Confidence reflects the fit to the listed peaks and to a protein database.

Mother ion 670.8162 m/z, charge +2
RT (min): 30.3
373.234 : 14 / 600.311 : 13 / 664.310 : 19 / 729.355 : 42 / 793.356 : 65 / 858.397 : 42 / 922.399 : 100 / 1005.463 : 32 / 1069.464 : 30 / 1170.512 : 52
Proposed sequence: GLTFEENM[Oxidation]VER, probability 99%
PTMs: oxidation on M8
Calculated mass: 1339.6078 Da
Explained intensity: 97%
Fragment ions: 600.311 [y5-CH4SO], 664.310 [y5], 729.355 [y6-CH4SO], 793.356 [y6], 858.397 [y7-CH4SO], 922.399 [y7], 1005.463 [y8-CH4SO], 1069.464 [y8], 1170.512 [y9]

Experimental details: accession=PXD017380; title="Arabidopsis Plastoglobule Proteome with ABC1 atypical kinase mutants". The sample was sourced from Arabidopsis thaliana. Recorded for this sample: strain: Col-0; time: 2.5 weeks growth; medium: soil, 16 hour photoperiod. Protein digestion was performed with trypsin. Acquired on Q Exactive.